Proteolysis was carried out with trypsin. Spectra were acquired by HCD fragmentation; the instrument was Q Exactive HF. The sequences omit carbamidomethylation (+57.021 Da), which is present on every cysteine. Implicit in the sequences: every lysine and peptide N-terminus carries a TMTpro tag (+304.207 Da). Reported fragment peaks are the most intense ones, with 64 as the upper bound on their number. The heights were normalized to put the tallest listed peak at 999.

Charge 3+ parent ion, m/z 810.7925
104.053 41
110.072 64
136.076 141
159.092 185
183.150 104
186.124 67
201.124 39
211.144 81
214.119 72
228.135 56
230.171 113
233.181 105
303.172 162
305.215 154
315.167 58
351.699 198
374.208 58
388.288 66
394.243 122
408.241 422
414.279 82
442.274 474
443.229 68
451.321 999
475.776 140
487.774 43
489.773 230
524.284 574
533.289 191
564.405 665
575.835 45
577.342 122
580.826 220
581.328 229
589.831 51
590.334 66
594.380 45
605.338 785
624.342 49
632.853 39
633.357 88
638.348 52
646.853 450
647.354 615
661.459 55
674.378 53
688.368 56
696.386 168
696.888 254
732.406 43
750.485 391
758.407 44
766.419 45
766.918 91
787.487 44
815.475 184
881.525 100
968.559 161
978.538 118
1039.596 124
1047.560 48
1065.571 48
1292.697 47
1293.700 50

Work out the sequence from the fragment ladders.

The neutral mass calculated from the precursor m/z 810.7925 and charge 3+ is 2429.356 Da.

y series | from C-terminus | start H2O + H+ (19.018):
y1 451.321: +432.303 = K(+304.21)
y2 564.405: +113.084 = L/I
y3 750.485: +186.080 = W
y4 881.525: +131.040 = M
y5 968.559: +87.034 = S
y6 1039.596: +71.037 = A
Delta mass, final y ion to intact peptide (MH+): 1390.77 = an unread stretch

Stepping through the b ions from the N-terminus, beginning from a proton (1.007):
b1 442.274: +441.267 = H with the terminal +304.21
b2 605.338: +163.064 = Y
b4 815.475: +210.137 = a mass that would fit L/I + P
b5 978.538: +163.063 = Y
b6 1065.571: +87.033 = S
b8 1292.697: +227.126 = a mass that would fit A + R, or L/I + N, or Q + V

Given the precursor mass, the b ion at 1292.697 and the y ion at 1039.596 break bonds that are 99.08 apart: V

So far the sequence reads HY<210.137>YS<227.126>VASMWLK, with masses in place of the unread parts. L is written for L/I.

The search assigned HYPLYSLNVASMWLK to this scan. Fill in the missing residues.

210.137: PL, 210.137 by calculation
227.126: LN, 227.127 by calculation
Peptide mass: 2429.343 Da (calculated).

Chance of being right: 99%
Assignments: y1 (451.321); y2 (564.405); y3 (750.485); y4 (881.525); y5 (968.559); y6 (1039.596); b1 (442.274); b2 (605.338); b2 2+ (303.172); b3 2+ (351.699); b4 (815.475); b4 2+ (408.241); b5 (978.538); b5 2+ (489.773); b6 (1065.571); b6 2+ (533.289); b7 2+ (589.831); b8 (1292.697); b8 2+ (646.853); b9 2+ (696.386); y5-H2O 2+ (475.776); b6-H2O (1047.560); b6-H2O 2+ (524.284); b7-H2O 2+ (580.826); b11-H2O 2+ (766.419); a1 (414.279); a2 (577.342); int(PL-CO) (183.150); int(NV-CO) (186.124); int(SL) (201.124); int(PL) (211.144); int(NV) (214.119); int(LN) (228.135); int(SLN) (315.167); int(YPL) (374.208); int(PLYSLN) (688.368); immonium M (104.053); immonium H (110.072); immonium Y (136.076); immonium W (159.092); intact tag (305.215); b7-H2O 2+ isotope (581.328); b7 2+ isotope (590.334); b8 2+ isotope (647.354); b9 2+ isotope (696.888); b8 isotope (1293.700)